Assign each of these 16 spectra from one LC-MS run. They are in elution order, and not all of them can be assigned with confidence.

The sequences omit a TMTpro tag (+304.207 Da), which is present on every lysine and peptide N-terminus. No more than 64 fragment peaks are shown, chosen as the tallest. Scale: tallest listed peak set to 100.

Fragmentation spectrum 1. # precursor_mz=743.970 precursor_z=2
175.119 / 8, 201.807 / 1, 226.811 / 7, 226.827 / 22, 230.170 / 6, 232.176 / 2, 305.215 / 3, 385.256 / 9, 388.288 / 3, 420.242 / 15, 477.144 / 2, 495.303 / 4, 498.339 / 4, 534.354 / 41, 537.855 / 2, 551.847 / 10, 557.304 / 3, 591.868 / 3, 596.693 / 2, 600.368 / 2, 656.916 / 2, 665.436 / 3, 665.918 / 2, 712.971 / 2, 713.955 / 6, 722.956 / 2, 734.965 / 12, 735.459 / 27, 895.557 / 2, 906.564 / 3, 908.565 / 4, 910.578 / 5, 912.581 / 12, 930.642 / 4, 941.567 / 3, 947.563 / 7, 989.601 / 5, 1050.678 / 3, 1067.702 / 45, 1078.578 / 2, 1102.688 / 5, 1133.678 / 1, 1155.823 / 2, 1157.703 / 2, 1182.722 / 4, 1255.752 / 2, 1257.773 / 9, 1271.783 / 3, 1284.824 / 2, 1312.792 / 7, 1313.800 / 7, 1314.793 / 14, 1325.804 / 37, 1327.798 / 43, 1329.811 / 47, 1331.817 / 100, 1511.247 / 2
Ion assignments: y1+ +R 175.12 | y3+ +PI 385.26 | y4+ +L 498.34 | y5+ +K 930.64 | y6+ +H 1067.70 | y6++ 534.35 | b1+ +D 420.24 | b2+ +H 557.30 | b3+ +K 989.60 | b4+ +L 1102.69 | b4++ 551.85 | b5++ +P 600.37 | b6++ +I 656.92 | y6-NH3+ 1050.68 | b5-NH3+ 1182.72 | parent-H2O++ 734.97 | parent-NH3++ 735.46 | whole tag 305.22
Call: DHKLPIR - 0.99
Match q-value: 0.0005

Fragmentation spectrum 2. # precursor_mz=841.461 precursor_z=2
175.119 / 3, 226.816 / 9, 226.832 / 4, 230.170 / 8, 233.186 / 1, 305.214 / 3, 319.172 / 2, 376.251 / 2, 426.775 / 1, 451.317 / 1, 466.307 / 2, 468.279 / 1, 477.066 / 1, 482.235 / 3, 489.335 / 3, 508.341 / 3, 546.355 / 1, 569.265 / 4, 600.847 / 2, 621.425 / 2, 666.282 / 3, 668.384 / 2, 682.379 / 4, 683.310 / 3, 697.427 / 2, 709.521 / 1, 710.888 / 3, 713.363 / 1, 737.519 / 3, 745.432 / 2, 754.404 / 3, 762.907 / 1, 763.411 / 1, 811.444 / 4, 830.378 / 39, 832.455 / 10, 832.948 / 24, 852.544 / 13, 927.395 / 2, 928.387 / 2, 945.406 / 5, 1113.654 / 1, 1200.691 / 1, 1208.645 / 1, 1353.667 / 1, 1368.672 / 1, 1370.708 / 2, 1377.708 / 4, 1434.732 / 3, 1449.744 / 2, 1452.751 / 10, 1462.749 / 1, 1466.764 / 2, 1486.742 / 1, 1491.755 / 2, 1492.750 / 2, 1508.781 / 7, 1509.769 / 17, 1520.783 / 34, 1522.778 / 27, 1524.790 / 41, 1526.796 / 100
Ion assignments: y1+ +R 175.12 | y3+ +GS 319.17 | y4+ +Y 482.24 | y5+ +S 569.27 | y6+ +N 683.31 | y7+ +F 830.38 | y8+ +D 945.41 | b1+ +K 737.52 | b2+ +D 852.54 | b4+ +FN 1113.65 | b5+ +S 1200.69 | b5++ 600.85 | b6++ +Y 682.38 | b7++ +G 710.89 | b8++ +S 754.40 | y6-NH3+ 666.28 | y8-H2O+ 927.40 | y8-NH3+ 928.39 | a1+ 709.52 | parent-H2O++ 832.46 | parent-NH3++ 832.95 | whole tag 305.21
Call: KDFNSYGSR - 0.99
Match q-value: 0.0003

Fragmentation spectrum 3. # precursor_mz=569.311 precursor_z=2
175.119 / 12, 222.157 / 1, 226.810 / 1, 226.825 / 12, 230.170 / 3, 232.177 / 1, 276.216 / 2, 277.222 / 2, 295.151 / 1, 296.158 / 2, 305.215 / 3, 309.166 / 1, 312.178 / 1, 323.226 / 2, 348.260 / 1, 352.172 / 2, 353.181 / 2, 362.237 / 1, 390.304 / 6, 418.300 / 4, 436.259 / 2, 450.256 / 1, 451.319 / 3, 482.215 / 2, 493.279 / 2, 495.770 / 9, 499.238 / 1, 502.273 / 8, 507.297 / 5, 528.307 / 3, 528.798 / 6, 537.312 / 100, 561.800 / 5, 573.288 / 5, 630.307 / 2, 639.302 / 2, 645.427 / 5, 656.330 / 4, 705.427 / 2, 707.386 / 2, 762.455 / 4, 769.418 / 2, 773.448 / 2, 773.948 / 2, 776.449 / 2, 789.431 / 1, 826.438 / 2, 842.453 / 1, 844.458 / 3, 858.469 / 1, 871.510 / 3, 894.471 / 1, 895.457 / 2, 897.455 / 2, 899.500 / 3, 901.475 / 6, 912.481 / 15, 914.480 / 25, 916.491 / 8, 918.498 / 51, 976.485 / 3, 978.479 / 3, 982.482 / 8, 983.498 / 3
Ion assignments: y1+ +R 175.12 | y2+ +H 312.18 | y5+ +GFG 573.29 | b1+ +L 418.30 | b4+ +M[+15.9949]GF 769.42 | b5+ +G 826.44 | y2-NH3+ 295.15 | y3-NH3+ 352.17 | y4-NH3+ 499.24 | y6-CH4SO+ 656.33 | b4-CH4SO+ 705.43 | b6-CH4SO+ 899.50 | a1+ 390.30 | parent-CH4SO++ 537.31 | whole tag 305.22
Call: LM[+15.9949]GFGHR - 0.90
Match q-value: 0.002

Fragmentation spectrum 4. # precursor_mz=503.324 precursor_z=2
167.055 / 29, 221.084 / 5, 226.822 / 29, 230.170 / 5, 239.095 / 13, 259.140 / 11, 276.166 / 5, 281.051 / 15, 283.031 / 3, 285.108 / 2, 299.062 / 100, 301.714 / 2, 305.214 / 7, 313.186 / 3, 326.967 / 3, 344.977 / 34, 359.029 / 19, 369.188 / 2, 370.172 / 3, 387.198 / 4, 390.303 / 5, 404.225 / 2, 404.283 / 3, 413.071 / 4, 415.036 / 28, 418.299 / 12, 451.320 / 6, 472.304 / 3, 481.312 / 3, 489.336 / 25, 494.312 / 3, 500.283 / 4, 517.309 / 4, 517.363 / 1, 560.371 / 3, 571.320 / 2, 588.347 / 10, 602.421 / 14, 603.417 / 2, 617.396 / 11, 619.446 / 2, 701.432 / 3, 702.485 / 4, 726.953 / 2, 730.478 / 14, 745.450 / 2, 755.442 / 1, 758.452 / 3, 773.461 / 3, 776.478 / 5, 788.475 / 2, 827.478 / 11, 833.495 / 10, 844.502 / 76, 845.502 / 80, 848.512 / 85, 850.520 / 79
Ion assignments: y2+ +TR 276.17 | y5+ +AGI 517.31 | y6+ +A 588.35 | b1+ +L 418.30 | b2+ +A 489.34 | b3+ +A 560.37 | b4+ +G 617.40 | b5+ +I 730.48 | y2-NH3+ 259.14 | y5-NH3+ 500.28 | y6-NH3+ 571.32 | a1+ 390.30 | a5+ 702.49 | parent-H2O++ 494.31 | whole tag 305.21
Call: LAAGITR - 0.45; alternatively LAAGLTR - 0.45
Leucine and isoleucine cannot be told apart here.

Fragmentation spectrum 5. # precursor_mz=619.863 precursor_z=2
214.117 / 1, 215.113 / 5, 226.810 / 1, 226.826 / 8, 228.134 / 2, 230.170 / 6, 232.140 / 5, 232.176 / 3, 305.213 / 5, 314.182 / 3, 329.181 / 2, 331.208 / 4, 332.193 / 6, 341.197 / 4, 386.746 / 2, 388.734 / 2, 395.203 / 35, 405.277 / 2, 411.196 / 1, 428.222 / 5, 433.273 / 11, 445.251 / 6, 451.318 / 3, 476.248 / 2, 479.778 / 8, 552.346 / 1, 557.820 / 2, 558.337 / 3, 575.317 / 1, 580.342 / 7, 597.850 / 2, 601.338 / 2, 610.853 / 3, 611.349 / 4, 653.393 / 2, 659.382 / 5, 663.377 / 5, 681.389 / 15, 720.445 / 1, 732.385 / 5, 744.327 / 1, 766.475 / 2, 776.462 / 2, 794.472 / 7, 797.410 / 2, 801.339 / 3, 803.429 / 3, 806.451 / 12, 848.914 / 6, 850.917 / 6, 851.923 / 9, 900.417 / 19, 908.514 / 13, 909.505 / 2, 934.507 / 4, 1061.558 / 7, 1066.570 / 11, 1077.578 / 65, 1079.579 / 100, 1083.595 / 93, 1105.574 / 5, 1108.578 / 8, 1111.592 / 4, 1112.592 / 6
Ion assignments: y2+ +GR 232.14 | y3+ +V 331.21 | y4+ +N 445.25 | y5+ +I 558.34 | y6+ +T 659.38 | y7+ +F 806.45 | b1+ +Q 433.27 | b2+ +F 580.34 | b3+ +T 681.39 | b4+ +I 794.47 | b5+ +N 908.51 | y2-NH3+ 215.11 | y3-NH3+ 314.18 | y4-NH3+ 428.22 | b3-H2O+ 663.38 | b4-H2O+ 776.46 | a1+ 405.28 | a2+ 552.35 | a3+ 653.39 | a4+ 766.48 | parent-H2O++ 610.85 | parent-NH3++ 611.35 | TIN internal 329.18 | FTIN internal 476.25 | whole tag 305.21
Call: QFTINVGR - 0.99
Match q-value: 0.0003

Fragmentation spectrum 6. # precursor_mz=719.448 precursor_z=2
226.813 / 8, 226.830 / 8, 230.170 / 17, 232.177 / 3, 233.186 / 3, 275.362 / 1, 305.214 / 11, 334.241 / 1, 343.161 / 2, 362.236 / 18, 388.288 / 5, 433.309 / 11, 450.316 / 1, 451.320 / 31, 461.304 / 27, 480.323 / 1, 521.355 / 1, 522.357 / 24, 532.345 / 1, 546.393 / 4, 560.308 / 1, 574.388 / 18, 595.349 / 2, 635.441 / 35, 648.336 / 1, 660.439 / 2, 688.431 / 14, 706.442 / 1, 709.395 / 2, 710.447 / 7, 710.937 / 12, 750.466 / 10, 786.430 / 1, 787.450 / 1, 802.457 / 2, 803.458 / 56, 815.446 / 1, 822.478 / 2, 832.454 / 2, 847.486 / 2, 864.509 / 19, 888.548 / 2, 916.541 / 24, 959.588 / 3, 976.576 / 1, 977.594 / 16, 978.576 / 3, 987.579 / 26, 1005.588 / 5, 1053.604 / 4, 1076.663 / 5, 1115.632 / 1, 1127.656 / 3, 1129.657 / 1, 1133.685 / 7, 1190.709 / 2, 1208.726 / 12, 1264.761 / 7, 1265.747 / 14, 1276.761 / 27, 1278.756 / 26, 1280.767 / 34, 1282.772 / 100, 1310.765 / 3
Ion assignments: y1+ +K 451.32 | y2+ +A 522.36 | y3+ +L 635.44 | y4+ +D 750.47 | y5+ +N 864.51 | y6+ +L 977.59 | y7+ +V 1076.66 | b1+ +G 362.24 | b2+ +V 461.30 | b3+ +L 574.39 | b4+ +N 688.43 | b5+ +D 803.46 | b6+ +L 916.54 | b7+ +A 987.58 | y5-NH3+ 847.49 | y6-H2O+ 959.59 | b5-NH3+ 786.43 | a1+ 334.24 | a2+ 433.31 | a3+ 546.39 | a4+ 660.44 | a6+ 888.55 | parent-H2O++ 710.45 | parent-NH3++ 710.94 | LND internal 343.16 | whole tag 305.21
Call: GVLNDLAK - 0.95
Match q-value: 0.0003

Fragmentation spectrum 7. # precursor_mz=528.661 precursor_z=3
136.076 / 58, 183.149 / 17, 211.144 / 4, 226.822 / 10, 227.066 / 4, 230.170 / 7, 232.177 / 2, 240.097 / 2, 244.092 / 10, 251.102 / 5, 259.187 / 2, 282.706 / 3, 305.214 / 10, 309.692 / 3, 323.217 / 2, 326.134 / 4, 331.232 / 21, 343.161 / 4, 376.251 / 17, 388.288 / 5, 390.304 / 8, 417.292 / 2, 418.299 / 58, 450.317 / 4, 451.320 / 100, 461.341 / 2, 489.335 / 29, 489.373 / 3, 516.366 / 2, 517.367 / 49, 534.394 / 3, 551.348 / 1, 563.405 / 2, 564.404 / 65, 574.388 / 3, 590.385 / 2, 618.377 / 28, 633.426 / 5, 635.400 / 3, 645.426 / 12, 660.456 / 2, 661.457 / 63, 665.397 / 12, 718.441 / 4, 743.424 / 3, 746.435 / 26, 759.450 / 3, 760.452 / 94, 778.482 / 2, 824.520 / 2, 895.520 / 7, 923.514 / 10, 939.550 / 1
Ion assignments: y1+ +K 451.32 | y2+ +I 564.40 | y2++ 282.71 | y3+ +P 661.46 | y3++ 331.23 | y4+ +Y 824.52 | y5+ +D 939.55 | b1+ +L 418.30 | b2+ +V 517.37 | b3+ +Q 645.43 | b4+ +D 760.45 | b5+ +Y 923.51 | b4-NH3+ 743.42 | a1+ 390.30 | a2+ 489.37 | a5+ 895.52 | PI-CO internal 183.15 | PI internal 211.14 | QD internal 244.09 | VQD internal 343.16 | imm Y 136.08 | whole tag 305.21
Call: LVQDYPIK - 0.99
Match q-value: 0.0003

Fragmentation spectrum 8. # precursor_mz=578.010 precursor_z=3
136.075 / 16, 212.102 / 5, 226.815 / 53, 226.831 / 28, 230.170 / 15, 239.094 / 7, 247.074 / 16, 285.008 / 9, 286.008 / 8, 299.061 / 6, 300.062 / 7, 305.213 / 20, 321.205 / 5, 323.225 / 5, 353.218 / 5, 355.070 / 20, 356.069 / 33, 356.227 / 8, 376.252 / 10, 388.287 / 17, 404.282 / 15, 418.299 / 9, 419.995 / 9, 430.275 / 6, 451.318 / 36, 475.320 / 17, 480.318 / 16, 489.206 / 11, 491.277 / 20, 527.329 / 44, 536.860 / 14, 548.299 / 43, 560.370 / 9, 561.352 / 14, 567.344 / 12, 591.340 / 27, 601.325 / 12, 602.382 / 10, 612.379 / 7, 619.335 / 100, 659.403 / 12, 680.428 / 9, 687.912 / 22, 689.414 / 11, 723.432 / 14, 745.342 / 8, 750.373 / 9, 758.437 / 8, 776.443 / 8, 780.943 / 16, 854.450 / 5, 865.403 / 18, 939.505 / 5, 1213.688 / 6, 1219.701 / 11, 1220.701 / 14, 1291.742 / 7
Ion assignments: y1+ +K 451.32 | y3+ +TQ 680.43 | b1+ +L 418.30 | b3+ +AA 560.37 | b4+ +E 689.41 | b5+ +S 776.44 | b6+ +Y 939.51 | b5-H2O+ 758.44 | imm Y 136.08 | whole tag 305.21
Call: LAAESYLTQK - 0.90
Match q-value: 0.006
Looks chimeric with: ADGAMDAGNMLKPALAR, 4+, precursor 578.32. Ions: y4+ 430.28 | b2+ 491.28 | y5+ 527.33 | b3+ 548.30 | b4+ 619.34 | b5+ 750.37 | b6+ 865.40

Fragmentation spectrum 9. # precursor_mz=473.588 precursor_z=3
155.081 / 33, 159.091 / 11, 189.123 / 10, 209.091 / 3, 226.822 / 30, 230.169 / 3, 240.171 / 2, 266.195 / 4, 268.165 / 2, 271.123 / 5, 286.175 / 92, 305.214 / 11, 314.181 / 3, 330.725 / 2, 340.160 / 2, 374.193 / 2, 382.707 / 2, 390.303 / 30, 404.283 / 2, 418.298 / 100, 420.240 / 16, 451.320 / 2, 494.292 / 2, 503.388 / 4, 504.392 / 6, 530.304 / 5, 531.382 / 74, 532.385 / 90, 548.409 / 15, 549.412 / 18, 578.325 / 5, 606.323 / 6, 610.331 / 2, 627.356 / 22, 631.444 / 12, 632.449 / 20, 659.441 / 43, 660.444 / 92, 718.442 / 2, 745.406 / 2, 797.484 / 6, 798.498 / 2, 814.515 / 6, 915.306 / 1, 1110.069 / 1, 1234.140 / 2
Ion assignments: y4+ 530.30 | y5+ +P 627.36 | y5++ 314.18 | b1+ +D 420.24 | b2+ +W 606.32 | y5-NH3+ 610.33 | a2+ 578.33 | imm W 159.09 | whole tag 305.21
Call: DWWPNQLR - 0.90
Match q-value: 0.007

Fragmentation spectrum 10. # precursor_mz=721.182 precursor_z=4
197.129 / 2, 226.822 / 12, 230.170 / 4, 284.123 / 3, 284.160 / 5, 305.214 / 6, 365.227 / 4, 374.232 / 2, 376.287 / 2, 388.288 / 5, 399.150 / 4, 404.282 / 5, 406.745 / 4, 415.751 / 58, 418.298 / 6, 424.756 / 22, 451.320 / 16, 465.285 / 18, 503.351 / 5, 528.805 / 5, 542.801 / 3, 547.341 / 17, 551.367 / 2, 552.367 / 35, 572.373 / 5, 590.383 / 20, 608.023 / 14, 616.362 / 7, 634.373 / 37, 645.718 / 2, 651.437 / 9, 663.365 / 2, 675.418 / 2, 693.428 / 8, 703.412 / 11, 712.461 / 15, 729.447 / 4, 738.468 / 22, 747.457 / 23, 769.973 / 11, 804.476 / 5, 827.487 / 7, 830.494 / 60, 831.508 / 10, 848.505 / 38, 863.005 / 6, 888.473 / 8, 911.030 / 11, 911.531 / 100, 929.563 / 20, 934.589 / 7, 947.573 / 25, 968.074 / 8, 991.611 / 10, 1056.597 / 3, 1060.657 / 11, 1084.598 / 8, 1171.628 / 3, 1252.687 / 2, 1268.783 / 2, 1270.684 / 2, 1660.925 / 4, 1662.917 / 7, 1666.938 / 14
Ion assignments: y1+ +K 451.32 | y2+ +T 552.37 | y3+ +V 651.44 | y4+ +S 738.47 | y6+ +PV 934.59 | y7+ +G 991.61 | y8++ +K 712.46 | y9++ +D 769.97 | y10++ +D 827.49 | y11++ +A 863.01 | y12++ +P 911.53 | y12+++ 608.02 | y13++ +L 968.07 | y13+++ 645.72 | b1+ +L 418.30 | b2+ +E 547.34 | b3+ +S 634.37 | b4+ +I 747.46 | b5+ +T 848.51 | b6+ +V 947.57 | b7+ +L 1060.66 | b3-H2O+ 616.36 | b4-H2O+ 729.45 | b5-H2O+ 830.49 | b6-H2O+ 929.56 | PV internal 197.13 | PAD internal 284.12 | PVS internal 284.16 | PADD internal 399.15 | DDK internal 663.37 | PADDKG internal 888.47 | whole tag 305.21
Call: LESITVLPADDKGPVSVTK - 0.99
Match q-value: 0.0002

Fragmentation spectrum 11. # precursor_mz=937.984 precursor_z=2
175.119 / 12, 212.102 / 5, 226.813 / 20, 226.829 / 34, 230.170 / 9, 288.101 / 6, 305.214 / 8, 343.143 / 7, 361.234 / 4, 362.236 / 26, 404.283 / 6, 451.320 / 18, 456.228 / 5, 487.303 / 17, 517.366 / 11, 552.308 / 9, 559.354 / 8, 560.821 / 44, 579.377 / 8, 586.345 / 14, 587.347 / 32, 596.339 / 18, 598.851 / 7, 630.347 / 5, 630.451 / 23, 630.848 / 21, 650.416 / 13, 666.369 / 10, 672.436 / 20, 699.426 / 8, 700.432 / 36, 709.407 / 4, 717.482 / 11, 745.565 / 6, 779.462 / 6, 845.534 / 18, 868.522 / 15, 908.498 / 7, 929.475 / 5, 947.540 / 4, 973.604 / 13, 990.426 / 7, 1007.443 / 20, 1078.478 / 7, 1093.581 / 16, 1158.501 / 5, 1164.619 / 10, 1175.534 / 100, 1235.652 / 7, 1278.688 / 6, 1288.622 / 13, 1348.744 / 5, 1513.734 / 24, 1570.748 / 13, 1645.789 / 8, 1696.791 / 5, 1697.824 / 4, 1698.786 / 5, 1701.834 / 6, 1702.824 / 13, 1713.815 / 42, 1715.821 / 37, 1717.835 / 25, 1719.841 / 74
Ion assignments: y1+ +R 175.12 | y8+ 1007.44 | y9+ +A 1078.48 | y10+ +P 1175.53 | y11+ +L 1288.62 | y13+ +PQ 1513.73 | b1+ +G 362.24 | b3+ +PQ 587.35 | b4+ +L 700.43 | b6+ +PA 868.52 | y8-NH3+ 990.43 | y10-NH3+ 1158.50 | a3+ 559.35 | a4+ 672.44 | parent-NH3++ 929.48 | PNM internal 343.14 | PNML internal 456.23 | whole tag 305.21
Call: GPQLPAPNMLMMDR - 0.90
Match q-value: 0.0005
Looks chimeric with: VILSQQM[+15.9949]ASAIIAAGQEEAQK, 3+, precursor 937.52. Ions: y1+ 451.32 | b2+ 517.37 | y2+ 579.38 | b3+ 630.45 | y3+ 650.42 | b4+ 717.48 | y4+ 779.46 | y5+ 908.50 | b6+ 973.60 | y7+ 1093.58 | y8+ 1164.62 | y9+ 1235.65 | y10+ 1348.74

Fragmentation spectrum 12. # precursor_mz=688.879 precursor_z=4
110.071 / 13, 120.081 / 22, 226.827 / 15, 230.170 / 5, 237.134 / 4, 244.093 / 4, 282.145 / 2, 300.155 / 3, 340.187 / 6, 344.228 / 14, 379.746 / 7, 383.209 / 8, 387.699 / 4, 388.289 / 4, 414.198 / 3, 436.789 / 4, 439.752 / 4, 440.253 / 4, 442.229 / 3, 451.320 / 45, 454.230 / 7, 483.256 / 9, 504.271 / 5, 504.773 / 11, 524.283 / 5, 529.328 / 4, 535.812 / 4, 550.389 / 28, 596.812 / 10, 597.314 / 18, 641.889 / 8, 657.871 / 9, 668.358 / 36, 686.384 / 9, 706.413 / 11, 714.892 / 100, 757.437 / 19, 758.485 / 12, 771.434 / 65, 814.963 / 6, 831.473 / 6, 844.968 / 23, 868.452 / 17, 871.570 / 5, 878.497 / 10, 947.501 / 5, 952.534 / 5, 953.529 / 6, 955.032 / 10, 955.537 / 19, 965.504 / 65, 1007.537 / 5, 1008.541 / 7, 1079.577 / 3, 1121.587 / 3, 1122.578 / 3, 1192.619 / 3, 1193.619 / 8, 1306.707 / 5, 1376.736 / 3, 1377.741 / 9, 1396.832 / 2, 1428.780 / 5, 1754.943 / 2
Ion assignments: y4+ 524.28 | y8+ 868.45 | y9+ +P 965.50 | y9++ 483.26 | b9++ 657.87 | b10++ +G 686.38 | b11+ +G 1428.78 | b11++ 714.89 | b12++ +I 771.43 | b13++ +F 844.97 | y9-H2O+ 947.50 | y11-H2O++ 597.31 | y12-H2O+ 1306.71 | y20-H2O++ 1008.54 | PSSGI internal 442.23 | EPNI internal 454.23 | imm F 120.08
Call: EREPNITGLGGIFVPSSGIVSYR - 0.90
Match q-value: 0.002
Looks chimeric with: SFEPLENALAHVK, 3+, precursor 688.40. Ions: y1+ 451.32 | y2+ 550.39 | b3+ 668.36 | y4+ 758.49 | y5+ 871.57 | b5+ 878.50 | b6+ 1007.54 | b7+ 1121.59 | b8+ 1192.62 | b10+ 1376.74

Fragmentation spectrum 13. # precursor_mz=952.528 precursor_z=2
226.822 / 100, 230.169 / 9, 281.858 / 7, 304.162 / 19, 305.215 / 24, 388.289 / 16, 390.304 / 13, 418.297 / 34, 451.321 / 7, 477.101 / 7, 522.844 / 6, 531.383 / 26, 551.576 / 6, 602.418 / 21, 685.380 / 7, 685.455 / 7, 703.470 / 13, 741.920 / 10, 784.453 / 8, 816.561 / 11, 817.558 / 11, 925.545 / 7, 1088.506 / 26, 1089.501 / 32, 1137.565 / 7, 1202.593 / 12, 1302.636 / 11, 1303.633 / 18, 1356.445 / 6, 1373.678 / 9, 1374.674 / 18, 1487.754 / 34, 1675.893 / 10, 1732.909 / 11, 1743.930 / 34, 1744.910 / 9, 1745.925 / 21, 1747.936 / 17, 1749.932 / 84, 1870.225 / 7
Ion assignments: y2+ +ER 304.16 | y9+ 1088.51 | y11+ +TL 1302.64 | y12+ +A 1373.68 | b1+ +L 418.30 | b2+ +L 531.38 | b3+ +A 602.42 | b4+ +T 703.47 | b5+ +L 816.56 | b4-H2O+ 685.46 | a1+ 390.30 | whole tag 305.22 | b5+ M+1 817.56 | y9+ M+1 1089.50
Call: LLATLPANEMLEER - 0.90
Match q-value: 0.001

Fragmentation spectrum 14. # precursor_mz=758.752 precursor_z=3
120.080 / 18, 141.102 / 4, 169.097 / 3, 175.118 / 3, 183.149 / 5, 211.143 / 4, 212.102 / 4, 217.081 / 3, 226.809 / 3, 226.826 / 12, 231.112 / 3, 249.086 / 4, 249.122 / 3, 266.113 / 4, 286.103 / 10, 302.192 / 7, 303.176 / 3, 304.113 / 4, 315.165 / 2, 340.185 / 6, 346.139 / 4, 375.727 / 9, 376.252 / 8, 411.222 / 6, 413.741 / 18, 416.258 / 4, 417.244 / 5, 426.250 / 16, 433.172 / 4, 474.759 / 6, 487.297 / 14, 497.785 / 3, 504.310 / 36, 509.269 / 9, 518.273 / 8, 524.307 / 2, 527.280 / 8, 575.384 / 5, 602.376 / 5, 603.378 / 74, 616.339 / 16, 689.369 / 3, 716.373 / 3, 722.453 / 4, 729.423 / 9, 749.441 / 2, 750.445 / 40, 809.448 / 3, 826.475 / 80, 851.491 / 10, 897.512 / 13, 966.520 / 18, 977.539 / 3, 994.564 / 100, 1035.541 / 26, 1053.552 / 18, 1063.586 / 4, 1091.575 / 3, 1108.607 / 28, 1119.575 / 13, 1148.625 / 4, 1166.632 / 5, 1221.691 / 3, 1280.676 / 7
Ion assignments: y1+ +R 175.12 | y3+ +AG 303.18 | y4+ +L 416.26 | y5+ +A 487.30 | y6+ +E 616.34 | y7+ +L 729.42 | y8+ +P 826.48 | y8++ 413.74 | y9+ +A 897.51 | y10+ +P 994.56 | y10++ 497.79 | y11+ +N 1108.61 | y12+ +L 1221.69 | b1+ +A 376.25 | b2+ +Q 504.31 | b3+ +V 603.38 | b4+ +F 750.45 | b5+ +T 851.49 | b6+ +D 966.52 | b7+ +S 1053.55 | b8+ +L 1166.63 | b9+ +N 1280.68 | y8-NH3+ 809.45 | y10-NH3+ 977.54 | y11-NH3+ 1091.58 | b7-H2O+ 1035.54 | b8-H2O+ 1148.63 | a3+ 575.38 | a4+ 722.45 | PA-CO internal 141.10 | PA internal 169.10 | PL-CO internal 183.15 | PL internal 211.14 | NP internal 212.10 | TD internal 217.08 | FT-H2O internal 231.11 | FT internal 249.12 | TDS-H2O internal 286.10 | TDS internal 304.11 | SLN internal 315.17 | PLE internal 340.19 | APLE internal 411.22 | PLEAL internal 524.31 | imm F 120.08
Call: AQVFTDSLNPAPLEALAGR - 0.99
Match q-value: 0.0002

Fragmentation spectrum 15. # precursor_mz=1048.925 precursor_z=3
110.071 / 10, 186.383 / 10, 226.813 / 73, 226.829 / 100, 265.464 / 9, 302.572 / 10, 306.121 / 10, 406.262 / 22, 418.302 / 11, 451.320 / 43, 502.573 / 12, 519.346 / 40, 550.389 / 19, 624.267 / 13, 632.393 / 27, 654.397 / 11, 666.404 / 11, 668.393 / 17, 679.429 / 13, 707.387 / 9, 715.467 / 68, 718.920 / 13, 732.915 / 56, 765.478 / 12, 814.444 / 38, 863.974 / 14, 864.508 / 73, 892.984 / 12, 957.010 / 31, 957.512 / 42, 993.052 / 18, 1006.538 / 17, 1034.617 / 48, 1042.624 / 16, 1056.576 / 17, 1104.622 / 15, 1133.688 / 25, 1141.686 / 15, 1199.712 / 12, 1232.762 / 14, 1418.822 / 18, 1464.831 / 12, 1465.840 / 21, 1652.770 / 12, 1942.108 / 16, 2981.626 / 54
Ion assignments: y1+ +K 451.32 | y2+ +V 550.39 | y3+ +E 679.43 | y5+ +GQ 864.51 | y7+ +GI 1034.62 | y8+ +V 1133.69 | y9+ +V 1232.76 | y11+ +GE 1418.82 | b1+ +T 406.26 | b2+ +I 519.35 | b4+ +PV 715.47 | b7+ +PMV 1042.62 | b8+ +V 1141.69 | b10++ +GH 668.39 | b11+ +E 1464.83 | b11++ 732.92 | b12++ +Y 814.44 | b13++ +V 863.97 | b15++ +GE 957.01 | b16++ +V 1006.54 | imm H 110.07 | b15++ M+1 957.51 | b11+ M+1 1465.84
Call: TIPVPMVVGHEYVGEVVGIGQEVK - 0.99
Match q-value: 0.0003

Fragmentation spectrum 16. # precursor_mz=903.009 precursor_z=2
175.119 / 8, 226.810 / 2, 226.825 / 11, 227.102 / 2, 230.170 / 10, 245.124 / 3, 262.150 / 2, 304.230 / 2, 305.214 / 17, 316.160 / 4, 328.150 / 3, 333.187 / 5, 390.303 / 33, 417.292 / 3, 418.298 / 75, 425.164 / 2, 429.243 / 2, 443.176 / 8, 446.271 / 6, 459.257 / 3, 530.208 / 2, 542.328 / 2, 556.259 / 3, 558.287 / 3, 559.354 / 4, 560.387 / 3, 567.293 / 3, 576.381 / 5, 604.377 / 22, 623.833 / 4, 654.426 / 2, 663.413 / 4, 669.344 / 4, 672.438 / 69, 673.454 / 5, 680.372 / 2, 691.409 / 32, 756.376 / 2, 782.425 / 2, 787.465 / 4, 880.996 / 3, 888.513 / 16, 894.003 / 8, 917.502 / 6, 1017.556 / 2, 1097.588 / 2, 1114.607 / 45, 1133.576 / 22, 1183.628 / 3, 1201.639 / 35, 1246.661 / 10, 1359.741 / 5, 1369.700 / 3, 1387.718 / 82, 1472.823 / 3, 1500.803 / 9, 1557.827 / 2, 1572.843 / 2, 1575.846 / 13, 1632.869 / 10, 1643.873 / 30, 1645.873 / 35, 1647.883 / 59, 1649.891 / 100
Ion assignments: y1+ +R 175.12 | y2+ +S 262.15 | y3+ +A 333.19 | y4+ +L 446.27 | y5+ +L 559.35 | y6+ +L 672.44 | y7+ +D 787.47 | y8+ +T 888.51 | y9+ +E 1017.56 | y10+ +P 1114.61 | y11+ +S 1201.64 | y12+ +W 1387.72 | b1+ +I 418.30 | b2+ +W 604.38 | b3+ +S 691.41 | b5+ +PE 917.50 | b7+ +TD 1133.58 | b8+ +L 1246.66 | b9+ +L 1359.74 | b10+ +L 1472.82 | y2-NH3+ 245.12 | y3-NH3+ 316.16 | y4-NH3+ 429.24 | y5-NH3+ 542.33 | y6-H2O+ 654.43 | y10-NH3+ 1097.59 | y11-H2O+ 1183.63 | y12-H2O+ 1369.70 | a1+ 390.30 | a2+ 576.38 | a3+ 663.41 | parent-H2O++ 894.00 | PE internal 227.10 | PET internal 328.15 | PETD internal 443.18 | PETDL internal 556.26 | PETDLL internal 669.34 | whole tag 305.21
Call: IWSPETDLLLASR - 0.99
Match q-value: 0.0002

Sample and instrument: Digestion was done with trypsin. Acquisition instrument: Orbitrap Fusion Lumos.